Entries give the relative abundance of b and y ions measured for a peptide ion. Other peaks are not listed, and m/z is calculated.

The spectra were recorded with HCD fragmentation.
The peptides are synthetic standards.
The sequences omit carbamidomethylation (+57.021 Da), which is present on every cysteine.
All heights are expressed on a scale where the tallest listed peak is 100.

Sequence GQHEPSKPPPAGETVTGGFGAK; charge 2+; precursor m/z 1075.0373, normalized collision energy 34
275.171[9] (y3); 323.146[63] (b3); 452.189[100] (b4); 536.283[15] (y6);
637.330[16] (y7); 693.357[7] (y15^2); 736.399[7] (y8); 764.369[13] (b7);
982.497[7] (y20^2); 1023.511[6] (y11); 1191.600[14] (y13); 1288.653[28] (y14);
1385.706[84] (y15); 1697.886[21] (y18)

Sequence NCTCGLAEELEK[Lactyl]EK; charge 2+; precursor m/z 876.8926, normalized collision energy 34
147.113[11] (y1); 275.081[5] (b2); 276.155[14] (y2); 376.129[10] (b3);
476.271[56] (y3); 605.314[26] (y4); 718.398[33] (y5); 777.302[3] (b7);
847.441[27] (y6); 976.483[42] (y7); 1047.520[100] (y8); 1160.604[18] (y9);
1217.626[55] (y10)

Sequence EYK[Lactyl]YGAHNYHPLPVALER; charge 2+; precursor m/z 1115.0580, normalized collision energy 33
175.119[27] (y1); 417.246[10] (y3); 493.229[20] (b3); 684.404[25] (y6);
894.541[100] (y8); 1031.600[15] (y9); 1194.663[12] (y10); 1308.706[12] (y11)

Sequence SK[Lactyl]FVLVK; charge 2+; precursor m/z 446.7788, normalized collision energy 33
147.113[100] (y1); 246.181[72] (y2); 288.155[73] (b2); 359.265[51] (y3);
403.263[4] (y6^2); 435.224[62] (b3); 458.334[27] (y4); 534.292[26] (b4);
605.402[100] (y5); 647.376[6] (b5); 805.518[11] (y6)

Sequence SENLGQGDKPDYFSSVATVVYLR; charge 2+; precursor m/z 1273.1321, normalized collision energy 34
175.119[62] (y1); 217.082[33] (b2); 288.203[11] (y2); 331.125[71] (b3);
444.209[17] (b4); 451.266[27] (y3); 501.230[9] (b5); 550.335[30] (y4);
629.289[9] (b6); 649.403[13] (y5); 686.310[8] (b7); 750.451[15] (y6);
801.337[7] (b8); 821.488[34] (y7); 920.556[12] (y8); 1007.588[17] (y9);
1094.620[47] (y10); 1141.512[13] (b11); 1241.689[30] (y11); 1404.752[38] (y12);
1519.779[9] (y13); 1616.832[100] (y14); 1744.927[9] (y15)

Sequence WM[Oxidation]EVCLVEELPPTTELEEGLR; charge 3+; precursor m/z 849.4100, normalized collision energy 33
175.119[21] (y1); 345.224[6] (y3); 463.165[7] (b3); 474.267[7] (y4);
562.233[10] (b4); 572.796[7] (y10^2); 603.310[7] (y5); 621.322[100] (y11^2);
716.394[13] (y6); 946.484[12] (y8); 1047.532[8] (y9); 1144.584[41] (y10);
1241.637[87] (y11)

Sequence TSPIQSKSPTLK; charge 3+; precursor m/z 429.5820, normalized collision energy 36
147.113[57] (y1); 189.087[64] (b2); 229.652[11] (y4^2); 260.197[38] (y2);
286.140[6] (b3); 361.245[15] (y3); 399.224[11] (b4); 444.761[4] (y8^2);
458.297[100] (y4); 501.303[15] (y9^2); 545.329[57] (y5); 549.830[15] (y10^2);
673.424[23] (y6); 742.409[15] (b7); 760.456[72] (y7); 888.515[43] (y8);
1001.599[17] (y9)